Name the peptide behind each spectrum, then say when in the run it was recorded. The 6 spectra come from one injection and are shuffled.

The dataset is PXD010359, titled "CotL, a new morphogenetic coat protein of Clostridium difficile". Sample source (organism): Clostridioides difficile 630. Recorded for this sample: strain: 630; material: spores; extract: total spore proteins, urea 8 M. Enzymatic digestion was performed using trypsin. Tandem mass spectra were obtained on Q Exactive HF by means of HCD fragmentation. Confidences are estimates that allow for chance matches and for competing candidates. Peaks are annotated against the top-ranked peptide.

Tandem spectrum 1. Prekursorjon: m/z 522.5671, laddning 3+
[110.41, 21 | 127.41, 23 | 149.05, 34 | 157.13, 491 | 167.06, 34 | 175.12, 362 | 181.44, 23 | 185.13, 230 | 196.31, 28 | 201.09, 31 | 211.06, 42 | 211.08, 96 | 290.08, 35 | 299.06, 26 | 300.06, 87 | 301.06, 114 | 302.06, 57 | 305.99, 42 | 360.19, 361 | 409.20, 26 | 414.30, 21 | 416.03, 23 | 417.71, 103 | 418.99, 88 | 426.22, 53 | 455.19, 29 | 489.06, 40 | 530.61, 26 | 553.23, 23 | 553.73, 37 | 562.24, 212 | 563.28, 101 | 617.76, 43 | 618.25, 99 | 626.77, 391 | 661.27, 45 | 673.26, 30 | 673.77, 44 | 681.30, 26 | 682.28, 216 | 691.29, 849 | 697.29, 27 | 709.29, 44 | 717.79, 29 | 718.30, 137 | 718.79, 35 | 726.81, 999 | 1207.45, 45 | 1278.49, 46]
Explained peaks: {"y1": 175.12, "y3": 426.22, "y4": 563.28, "y5^2": 360.19, "y6^2": 417.71, "y8^2": 562.24, "y9^2": 626.77, "y10^2": 691.29, "y11^2": 726.81, "b2": 185.13, "y3-NH3": 409.20, "y8-NH3^2": 553.73, "y9-H2O^2": 617.76, "y9-NH3^2": 618.25, "y10-H2O^2": 682.28, "y11-H2O^2": 717.79, "y11-NH3^2": 718.30, "a2": 157.13, "int(AE)": 201.09, "int(EC[+57.0215])": 290.08}
Top candidate: LAEEC[+57.0215]EDRHNHR, probability 99%
tR = 6.0 min

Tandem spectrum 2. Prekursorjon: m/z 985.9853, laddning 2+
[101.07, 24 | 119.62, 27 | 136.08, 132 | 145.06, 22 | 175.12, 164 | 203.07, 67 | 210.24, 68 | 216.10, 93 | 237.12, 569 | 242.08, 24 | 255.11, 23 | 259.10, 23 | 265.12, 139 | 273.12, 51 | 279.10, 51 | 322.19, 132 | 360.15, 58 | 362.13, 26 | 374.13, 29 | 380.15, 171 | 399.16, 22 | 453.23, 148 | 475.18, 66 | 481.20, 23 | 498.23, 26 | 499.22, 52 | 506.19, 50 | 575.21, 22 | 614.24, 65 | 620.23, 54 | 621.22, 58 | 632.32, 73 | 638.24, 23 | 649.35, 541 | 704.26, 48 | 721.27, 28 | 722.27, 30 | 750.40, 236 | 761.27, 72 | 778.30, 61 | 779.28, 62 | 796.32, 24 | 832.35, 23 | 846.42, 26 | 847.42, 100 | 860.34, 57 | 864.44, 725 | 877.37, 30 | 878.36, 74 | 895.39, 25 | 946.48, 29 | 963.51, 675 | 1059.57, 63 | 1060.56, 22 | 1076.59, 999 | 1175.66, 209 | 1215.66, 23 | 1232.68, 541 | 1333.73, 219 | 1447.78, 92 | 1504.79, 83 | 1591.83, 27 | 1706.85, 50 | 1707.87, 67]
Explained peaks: {"y1": 175.12, "y2": 322.19, "y3": 453.23, "y5": 649.35, "y6": 750.40, "y7": 864.44, "y8": 963.51, "y9": 1076.59, "y10": 1175.66, "y11": 1232.68, "y12": 1333.73, "y13": 1447.78, "y14": 1504.79, "y15": 1591.83, "y16": 1706.85, "b2": 265.12, "b3": 380.15, "b6": 638.24, "b8": 796.32, "b9": 895.39, "y5-NH3": 632.32, "y7-NH3": 847.42, "y8-NH3": 946.48, "y9-NH3": 1059.57, "y11-NH3": 1215.66, "b3-H2O": 362.13, "b5-H2O": 506.19, "b6-H2O": 620.23, "b6-NH3": 621.22, "b7-H2O": 721.27, "b8-H2O": 778.30, "b8-NH3": 779.28, "b9-H2O": 877.37, "b9-NH3": 878.36, "a2": 237.12, "int(SG)": 145.06, "int(DS)": 203.07, "int(NT)": 216.10, "int(GNT-H2O)": 255.11, "int(SGN)": 259.10, "int(GNT)": 273.12, "int(YD)": 279.10, "int(SGNT)": 360.15, "int(DSGN)": 374.13, "imm. Y": 136.08}
Top candidate: TYDSGNTGVLVNTPVMFR, probability 99%
tR = 81.1 min

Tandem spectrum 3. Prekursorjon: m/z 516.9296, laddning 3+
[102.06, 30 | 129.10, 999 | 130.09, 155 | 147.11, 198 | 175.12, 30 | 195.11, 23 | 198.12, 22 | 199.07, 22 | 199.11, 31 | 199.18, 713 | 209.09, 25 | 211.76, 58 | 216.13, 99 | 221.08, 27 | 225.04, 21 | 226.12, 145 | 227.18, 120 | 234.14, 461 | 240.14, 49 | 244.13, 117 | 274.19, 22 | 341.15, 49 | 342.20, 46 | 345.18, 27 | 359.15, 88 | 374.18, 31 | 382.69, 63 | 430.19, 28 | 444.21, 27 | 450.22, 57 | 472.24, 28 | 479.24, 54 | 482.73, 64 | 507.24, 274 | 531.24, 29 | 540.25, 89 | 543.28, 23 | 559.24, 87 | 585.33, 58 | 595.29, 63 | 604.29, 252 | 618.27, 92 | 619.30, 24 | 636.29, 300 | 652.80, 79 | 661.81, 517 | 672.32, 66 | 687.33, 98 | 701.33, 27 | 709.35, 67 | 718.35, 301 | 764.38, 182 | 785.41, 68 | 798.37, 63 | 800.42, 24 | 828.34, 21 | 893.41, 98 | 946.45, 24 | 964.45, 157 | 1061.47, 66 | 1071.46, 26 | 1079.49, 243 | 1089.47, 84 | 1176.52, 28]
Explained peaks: {"y1": 147.11, "y2": 234.14, "y4": 450.22, "y5": 507.24, "y6": 636.29, "y7": 764.38, "y7^2": 382.69, "y8": 893.41, "y9": 964.45, "y9^2": 482.73, "y10": 1079.49, "y10^2": 540.25, "y11^2": 604.29, "y12^2": 661.81, "y13^2": 718.35, "y13^3": 479.24, "b2": 227.18, "b3": 342.20, "b5": 585.33, "b7": 785.41, "y1-H2O": 129.10, "y1-NH3": 130.09, "y2-H2O": 216.13, "y3-H2O": 345.18, "y6-H2O": 618.27, "y7-NH3^2": 374.18, "y9-H2O": 946.45, "y10-H2O": 1061.47, "y10-H2O^2": 531.24, "y11-H2O^2": 595.29, "y12-H2O^2": 652.80, "y13-H2O^2": 709.35, "a2": 199.18, "int(DK)": 244.13, "int(DKD)": 359.15, "int(DKDA)": 430.19, "int(KDAE)": 444.21, "int(LDKD)": 472.24, "imm. E": 102.06}
Top candidate: LLDKDAEKEGSESK, probability 99%
tR = 16.3 min

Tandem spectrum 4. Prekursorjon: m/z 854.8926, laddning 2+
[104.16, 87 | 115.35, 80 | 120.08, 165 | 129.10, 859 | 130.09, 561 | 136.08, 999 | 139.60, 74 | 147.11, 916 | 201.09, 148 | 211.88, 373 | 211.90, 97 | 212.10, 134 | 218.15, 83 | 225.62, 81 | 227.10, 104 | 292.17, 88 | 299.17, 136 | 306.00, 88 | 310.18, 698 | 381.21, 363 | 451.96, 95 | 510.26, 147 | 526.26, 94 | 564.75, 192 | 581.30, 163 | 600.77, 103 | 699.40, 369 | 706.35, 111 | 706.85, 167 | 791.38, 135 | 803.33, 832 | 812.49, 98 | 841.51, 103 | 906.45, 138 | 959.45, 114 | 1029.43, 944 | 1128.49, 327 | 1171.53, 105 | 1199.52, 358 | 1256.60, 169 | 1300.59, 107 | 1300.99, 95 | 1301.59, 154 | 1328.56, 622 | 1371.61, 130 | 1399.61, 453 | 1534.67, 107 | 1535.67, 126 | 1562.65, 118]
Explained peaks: {"y1": 147.11, "y2": 310.18, "y3": 381.21, "y4": 510.26, "y5": 581.30, "y8": 906.45, "y12^2": 706.35, "b7": 803.33, "b9": 1029.43, "b10": 1128.49, "b10^2": 564.75, "b11": 1199.52, "b12": 1328.56, "b13": 1399.61, "b14": 1562.65, "y1-H2O": 129.10, "y1-NH3": 130.09, "y2-H2O": 292.17, "y9-H2O^2": 526.26, "a12": 1300.59, "a13": 1371.61, "int(AE)": 201.09, "int(PE)": 227.10, "imm. Y": 136.08, "y12^2 13C": 706.85, "a12 13C": 1301.59}
Top candidate: [-17.0265]-QADREGYPEVAEAYK, probability 99%
tR = 49.0 min

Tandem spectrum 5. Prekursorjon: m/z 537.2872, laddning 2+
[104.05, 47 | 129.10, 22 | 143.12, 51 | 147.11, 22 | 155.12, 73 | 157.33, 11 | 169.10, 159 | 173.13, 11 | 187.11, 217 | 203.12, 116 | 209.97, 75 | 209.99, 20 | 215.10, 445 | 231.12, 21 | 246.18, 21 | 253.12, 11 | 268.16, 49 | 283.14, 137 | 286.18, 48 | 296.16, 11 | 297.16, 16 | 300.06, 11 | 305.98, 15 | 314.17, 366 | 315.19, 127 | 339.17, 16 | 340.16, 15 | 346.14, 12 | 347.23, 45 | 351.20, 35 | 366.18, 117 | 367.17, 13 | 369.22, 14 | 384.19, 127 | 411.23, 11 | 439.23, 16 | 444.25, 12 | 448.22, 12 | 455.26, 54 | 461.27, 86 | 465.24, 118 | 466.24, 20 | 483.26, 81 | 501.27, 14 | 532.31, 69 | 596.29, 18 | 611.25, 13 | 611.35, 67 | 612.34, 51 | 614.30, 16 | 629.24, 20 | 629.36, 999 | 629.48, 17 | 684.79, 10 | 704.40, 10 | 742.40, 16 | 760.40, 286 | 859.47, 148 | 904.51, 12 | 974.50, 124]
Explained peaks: {"y1": 147.11, "y2": 246.18, "y3": 347.23, "y4": 461.27, "y5": 532.31, "y6": 629.36, "y6^2": 315.19, "y7": 760.40, "y8": 859.47, "y9": 974.50, "b2": 215.10, "b3": 314.17, "y1-H2O": 129.10, "y4-NH3": 444.25, "y6-H2O": 611.35, "y6-NH3": 612.34, "y7-H2O": 742.40, "b3-H2O": 296.16, "a2": 187.11, "a3": 286.18, "int(PA)": 169.10, "int(VM-CO)": 203.12, "int(VM)": 231.12, "int(PAN)": 283.14, "int(DVM)": 346.14, "int(PANT)": 384.19, "int(PANTV)": 483.26, "imm. M": 104.05}
Top candidate: VDVMPANTVK, probability 99%
tR = 39.3 min

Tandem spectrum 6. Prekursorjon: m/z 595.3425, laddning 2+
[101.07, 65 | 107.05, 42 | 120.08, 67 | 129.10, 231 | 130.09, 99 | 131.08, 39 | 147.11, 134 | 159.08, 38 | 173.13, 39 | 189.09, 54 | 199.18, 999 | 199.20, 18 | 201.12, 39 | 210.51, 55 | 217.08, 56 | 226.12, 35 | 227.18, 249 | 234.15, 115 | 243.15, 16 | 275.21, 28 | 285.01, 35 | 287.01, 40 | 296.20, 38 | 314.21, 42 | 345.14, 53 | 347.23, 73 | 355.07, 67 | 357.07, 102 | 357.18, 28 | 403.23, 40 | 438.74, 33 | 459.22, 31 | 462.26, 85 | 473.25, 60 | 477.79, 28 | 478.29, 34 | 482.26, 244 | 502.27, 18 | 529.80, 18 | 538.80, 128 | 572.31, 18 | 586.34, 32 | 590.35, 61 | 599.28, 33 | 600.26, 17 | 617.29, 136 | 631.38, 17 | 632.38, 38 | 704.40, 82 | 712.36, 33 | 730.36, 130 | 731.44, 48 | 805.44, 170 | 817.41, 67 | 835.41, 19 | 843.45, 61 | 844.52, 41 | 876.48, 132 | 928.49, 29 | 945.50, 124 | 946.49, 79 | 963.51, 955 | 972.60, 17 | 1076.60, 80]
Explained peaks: {"y1": 147.11, "y2": 234.15, "y3": 347.23, "y4": 462.26, "y5": 590.35, "y6": 704.40, "y7": 805.44, "y7^2": 403.23, "y8": 876.48, "y8^2": 438.74, "y9": 963.51, "y9^2": 482.26, "y10": 1076.60, "y10^2": 538.80, "b2": 227.18, "b3": 314.21, "b8": 843.45, "y1-H2O": 129.10, "y1-NH3": 130.09, "y9-H2O": 945.50, "y9-NH3": 946.49, "y9-H2O^2": 473.25, "y10-H2O^2": 529.80, "b3-H2O": 296.20, "a2": 199.18, "prec-H2O^2": 586.34, "int(SA-CO)": 131.08, "int(SA)": 159.08, "int(IS-CO)": 173.13, "int(IS)": 201.12, "int(NK)": 243.15, "int(TNKD)": 459.22}
Top candidate: IISATNKDLSK, probability 99%
tR = 22.0 min